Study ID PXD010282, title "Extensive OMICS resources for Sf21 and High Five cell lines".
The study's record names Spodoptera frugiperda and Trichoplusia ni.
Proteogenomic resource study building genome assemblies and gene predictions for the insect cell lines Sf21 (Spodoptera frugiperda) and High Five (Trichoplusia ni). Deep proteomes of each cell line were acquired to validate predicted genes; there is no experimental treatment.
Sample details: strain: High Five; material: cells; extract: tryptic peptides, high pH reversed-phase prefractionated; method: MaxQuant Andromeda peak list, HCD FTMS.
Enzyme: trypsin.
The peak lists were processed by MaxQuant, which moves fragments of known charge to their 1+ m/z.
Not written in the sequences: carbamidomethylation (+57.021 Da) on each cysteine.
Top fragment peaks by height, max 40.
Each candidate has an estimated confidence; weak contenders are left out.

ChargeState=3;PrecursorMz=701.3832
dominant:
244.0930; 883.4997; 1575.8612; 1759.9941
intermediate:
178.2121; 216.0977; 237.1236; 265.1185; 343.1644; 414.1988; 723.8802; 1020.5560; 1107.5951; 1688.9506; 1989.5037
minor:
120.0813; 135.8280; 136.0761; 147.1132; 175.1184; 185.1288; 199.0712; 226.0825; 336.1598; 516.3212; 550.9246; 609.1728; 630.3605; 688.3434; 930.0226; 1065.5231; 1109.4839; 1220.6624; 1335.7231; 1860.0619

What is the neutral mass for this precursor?
M = (m/z − 1.00728) × 3 = 2101.128 Da.

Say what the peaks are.
175.1184 (y(1)), 630.3605 (y(5)), 883.4997 (y(8)), 1020.5560 (y(9)), 1107.5951 (y(10)), 1220.6624 (y(11)), 1575.8612 (y(14)), 1688.9506 (y(15)), 1759.9941 (y(16)), 930.0226 (y(17)^2), 244.0930 (b(2)), 343.1644 (b(3)), 414.1988 (b(4)), 226.0825 (b(2)-H2O), 216.0977 (a(2)), 185.1288 (internal AI)

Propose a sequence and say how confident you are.
NEVAILQNLSHPGVVNLER
Match confidence: high, 99%

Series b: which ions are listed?
b2, b3 and b4.

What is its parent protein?
protein kinase C (LOC118275672, A0A9R0DDQ4, Spodoptera frugiperda), residues 601 to 619 (not unique: other genes encoding it, 2).

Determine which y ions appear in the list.
y1, y5, y8, y9, y10, y11, y14, y15, y16 and y17.

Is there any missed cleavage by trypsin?
No.